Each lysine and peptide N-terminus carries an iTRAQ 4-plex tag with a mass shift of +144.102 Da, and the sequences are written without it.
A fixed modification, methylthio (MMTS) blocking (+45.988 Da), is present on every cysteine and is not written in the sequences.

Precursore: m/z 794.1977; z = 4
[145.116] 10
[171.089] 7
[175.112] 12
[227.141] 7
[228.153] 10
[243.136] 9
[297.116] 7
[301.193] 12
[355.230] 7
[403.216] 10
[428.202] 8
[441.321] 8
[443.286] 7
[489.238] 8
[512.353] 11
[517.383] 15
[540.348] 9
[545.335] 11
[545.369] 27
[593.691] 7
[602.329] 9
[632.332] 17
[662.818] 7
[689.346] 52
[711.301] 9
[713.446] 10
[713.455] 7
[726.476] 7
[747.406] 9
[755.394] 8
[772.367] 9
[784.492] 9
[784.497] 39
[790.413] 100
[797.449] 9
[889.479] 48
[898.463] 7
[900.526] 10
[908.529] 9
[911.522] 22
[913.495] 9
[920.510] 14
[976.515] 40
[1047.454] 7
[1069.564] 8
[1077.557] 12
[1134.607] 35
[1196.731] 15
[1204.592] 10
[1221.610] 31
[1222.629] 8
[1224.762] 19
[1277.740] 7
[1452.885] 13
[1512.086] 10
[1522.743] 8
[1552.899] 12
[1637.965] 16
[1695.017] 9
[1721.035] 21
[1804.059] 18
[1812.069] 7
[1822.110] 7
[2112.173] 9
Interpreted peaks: y5 = 632.332 | y6 = 689.346 | y7 = 790.413 | y8 = 889.479 | y9 = 976.515 | y10 = 1077.557 | y12 = 1221.610 | b2 = 545.369 | b4 = 713.455 | b5 = 784.492 | b8 = 1224.762 | b10 = 1452.885 | b12 = 1637.965 | y12-NH3 = 1204.592 | y23-NH3 2+ = 1222.629 | b13-H2O = 1721.035 | b14-H2O 2+ = 911.522 | internal-TTLS = 403.216
Matches:
1) QKPAAPAKVEQGTTLSGTSVTGTQVER | 99%
Modified residues: only the fixed ones; Elemental formula: C127[13C]9H233N38[15N]3O45; Monoisotopic mass: 3172.7417 Da; Precursor mass error: +6.3 ppm; Share of listed intensity explained: 49%; Backbone bonds with an ion: 13 of 26; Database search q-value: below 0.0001; Observed mass: 3172.762 Da; Order taken from the database: Q1-K2, P3-A4, P6-K8, V9-E10, Q11-G12, T13-L15, S16-G17, T23-R27

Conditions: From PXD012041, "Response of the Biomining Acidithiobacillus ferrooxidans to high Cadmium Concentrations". The sample under study is from Acidithiobacillus ferrooxidans ATCC 53993. The sample: strain: ATCC 53993; material: cells; itraq mix: control (114), adapted to 100 mM CdSO4 (115), 60 min shock in 75 mM CdSO4 (116). The enzyme used for digestion was trypsin. Tandem mass spectra were obtained on TripleTOF 5600.